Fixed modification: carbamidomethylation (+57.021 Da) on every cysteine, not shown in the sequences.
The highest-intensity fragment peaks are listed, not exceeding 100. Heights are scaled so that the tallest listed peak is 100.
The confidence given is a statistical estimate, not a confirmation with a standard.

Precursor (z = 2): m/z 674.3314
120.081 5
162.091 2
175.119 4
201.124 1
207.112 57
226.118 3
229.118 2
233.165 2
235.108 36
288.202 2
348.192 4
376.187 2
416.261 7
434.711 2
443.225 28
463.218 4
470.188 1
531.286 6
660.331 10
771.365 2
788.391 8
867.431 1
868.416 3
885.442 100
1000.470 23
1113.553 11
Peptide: SFLDPQEDQLR
Confidence: 99%
Modifications: none
Precursor error: +1.2 ppm
Matched intensity: 99%
Bonds covered: 9 of 10
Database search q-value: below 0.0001
Protein match: Oxidoreductase (SMACR_07984, A0A8S8ZMN3)
Position in protein: 269-279
Observed mass: 1346.648 Da
Stretches of unproven order: S1-F2
Explained peaks: 175.119 (y1 +R), 288.202 (y2 +L), 416.261 (y3 +Q), 531.286 (y4 +D), 660.331 (y5 +E), 788.391 (y6 +Q), 885.442 (y7 +P), 443.225 (y7(2+)), 1000.470 (y8 +D), 1113.553 (y9 +L), 235.108 (b2 +SF), 348.192 (b3 +L), 463.218 (b4 +D), 771.365 (y6-NH3), 867.431 (y7-H2O), 868.416 (y7-NH3), 434.711 (y7-NH3(2+)), 207.112 (a2), 201.124 (int. LD-CO), 226.118 (int. PQ), 229.118 (int. LD), 376.187 (int. FLD), 470.188 (int. DPQE), 120.081 (imm(F))

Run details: The biological source of the sample is Sordaria macrospora. Sample details: strain: R19027 (wild type); genotype: wild type; genome: PRJNA391581; material: mycelium; time: 7 days; medium: BMM liquid medium; method: trypsin digestion, pH 8. Proteins were cut into peptides with trypsin.